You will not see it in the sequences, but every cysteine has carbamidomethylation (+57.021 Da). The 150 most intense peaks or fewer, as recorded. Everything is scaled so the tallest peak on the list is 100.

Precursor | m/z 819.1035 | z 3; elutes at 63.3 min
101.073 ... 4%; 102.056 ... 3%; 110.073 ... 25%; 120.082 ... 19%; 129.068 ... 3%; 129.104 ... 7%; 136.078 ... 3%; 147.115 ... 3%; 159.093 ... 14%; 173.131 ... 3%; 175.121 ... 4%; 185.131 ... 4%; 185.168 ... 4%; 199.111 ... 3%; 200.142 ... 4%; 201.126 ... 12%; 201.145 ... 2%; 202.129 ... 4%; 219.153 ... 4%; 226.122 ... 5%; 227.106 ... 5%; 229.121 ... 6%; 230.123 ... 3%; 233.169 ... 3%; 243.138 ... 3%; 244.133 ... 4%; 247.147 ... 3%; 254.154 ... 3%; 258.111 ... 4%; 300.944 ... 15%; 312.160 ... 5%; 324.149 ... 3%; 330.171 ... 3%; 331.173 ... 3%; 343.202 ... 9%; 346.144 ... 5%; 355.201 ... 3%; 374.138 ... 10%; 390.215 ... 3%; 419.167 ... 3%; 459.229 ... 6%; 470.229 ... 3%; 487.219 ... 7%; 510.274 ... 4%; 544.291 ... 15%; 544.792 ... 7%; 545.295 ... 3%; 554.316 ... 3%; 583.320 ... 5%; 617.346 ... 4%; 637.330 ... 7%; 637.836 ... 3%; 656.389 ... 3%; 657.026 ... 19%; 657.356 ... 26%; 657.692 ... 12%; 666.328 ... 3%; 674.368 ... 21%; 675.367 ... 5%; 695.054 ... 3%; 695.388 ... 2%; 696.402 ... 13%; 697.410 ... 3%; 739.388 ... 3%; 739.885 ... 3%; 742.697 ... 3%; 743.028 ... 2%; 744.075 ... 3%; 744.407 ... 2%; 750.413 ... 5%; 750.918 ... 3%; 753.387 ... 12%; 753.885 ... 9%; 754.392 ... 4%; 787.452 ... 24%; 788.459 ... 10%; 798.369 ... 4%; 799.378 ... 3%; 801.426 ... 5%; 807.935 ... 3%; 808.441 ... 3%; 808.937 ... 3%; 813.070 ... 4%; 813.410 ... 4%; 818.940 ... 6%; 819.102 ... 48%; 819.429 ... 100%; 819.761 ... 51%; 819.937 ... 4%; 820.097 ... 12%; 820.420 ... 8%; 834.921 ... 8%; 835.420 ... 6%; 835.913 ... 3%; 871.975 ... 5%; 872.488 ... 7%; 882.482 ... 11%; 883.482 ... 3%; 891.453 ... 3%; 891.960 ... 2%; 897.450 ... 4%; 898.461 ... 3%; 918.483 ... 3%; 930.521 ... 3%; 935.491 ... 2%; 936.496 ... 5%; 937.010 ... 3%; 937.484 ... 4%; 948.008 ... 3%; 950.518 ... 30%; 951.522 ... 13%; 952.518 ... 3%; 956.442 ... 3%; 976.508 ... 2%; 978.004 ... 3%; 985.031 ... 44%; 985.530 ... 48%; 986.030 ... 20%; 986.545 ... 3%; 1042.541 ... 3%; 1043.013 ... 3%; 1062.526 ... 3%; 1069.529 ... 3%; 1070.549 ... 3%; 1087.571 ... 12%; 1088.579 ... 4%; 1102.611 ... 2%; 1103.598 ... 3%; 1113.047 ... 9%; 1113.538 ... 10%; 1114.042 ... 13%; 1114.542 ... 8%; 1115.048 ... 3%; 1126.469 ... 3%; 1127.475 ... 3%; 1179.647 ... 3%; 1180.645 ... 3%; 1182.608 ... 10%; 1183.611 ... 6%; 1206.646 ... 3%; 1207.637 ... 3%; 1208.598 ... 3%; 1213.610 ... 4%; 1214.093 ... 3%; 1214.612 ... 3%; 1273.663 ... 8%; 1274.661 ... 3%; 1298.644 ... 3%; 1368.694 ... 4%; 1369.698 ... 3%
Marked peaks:
175.121	y1
390.215	y3
617.346	y5
674.368	y6
787.452	y7
950.518	y8
1087.571	y9
544.291	y9^2
1273.663	y10
637.330	y10^2
750.413	y12^2
807.935	y13^2
871.975	y14^2
936.496	y15^2
985.031	y16^2
374.138	b3
487.219	b4
956.442	b8
1069.529	b9
1182.608	b10
1368.694	b11
753.387	b12^2
834.921	b13^2
891.453	b14^2
1070.549	y9-NH3
976.508	y16-NH3^2
346.144	a3
459.229	a4
813.070	parent-H2O^3
199.111	internal PE-CO
201.126	internal DI-CO
227.106	internal PE
229.121	internal DI
244.133	internal KD
324.149	internal WH
355.201	internal PEK
470.229	internal PEKD
696.402	internal PEKDII
101.073	immonium Q
102.056	immonium E
110.073	immonium H
120.082	immonium F
136.078	immonium Y
159.093	immonium W
202.129	internal DI-CO iso1
230.123	internal DI iso1
544.792	y9^2 iso1
545.295	y9^2 iso2
637.836	y10^2 iso1
675.367	y6 iso1
697.410	internal PEKDII iso1
750.918	y12^2 iso1
753.885	b12^2 iso1
754.392	b12^2 iso2
788.459	y7 iso1
808.441	y13^2 iso1
808.937	y13^2 iso2
813.410	parent-H2O^3 iso1
835.420	b13^2 iso1
891.960	b14^2 iso1
951.522	y8 iso1
952.518	y8 iso2
985.530	y16^2 iso1
986.030	y16^2 iso2
1088.579	y9 iso1
1183.611	b10 iso1
1274.661	y10 iso1
1369.698	b11 iso1
Shortlist:
#1 [Gln->pyro-Glu]-QDFLPEKDIIWHYIGNLQSR: 0.90
Modified residues: cyclisation to pyroglutamate on the N-terminus
Theoretical neutral mass: 2454.2332 Da
Mass error: +22.6 ppm
Explained intensity: 49%
Cleavages seen: 15 of 19
Protein: Pyridoxal phosphate homeostasis protein (RAK27_15930, A0AAW9K5Z9)
Taxon: Carnobacterium maltaromaticum

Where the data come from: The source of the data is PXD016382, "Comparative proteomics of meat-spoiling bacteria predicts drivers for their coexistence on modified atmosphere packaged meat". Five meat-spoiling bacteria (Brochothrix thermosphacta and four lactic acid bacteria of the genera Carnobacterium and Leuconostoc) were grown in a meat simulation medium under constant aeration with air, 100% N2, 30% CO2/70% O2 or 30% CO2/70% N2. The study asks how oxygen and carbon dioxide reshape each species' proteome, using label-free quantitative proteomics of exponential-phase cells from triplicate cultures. The sample: material: bacterial cells; medium: meat simulation medium; time: exponential growth phase. The digestion used trypsin. The instrument in this experiment was Q Exactive HF-X; ions were fragmented by HCD.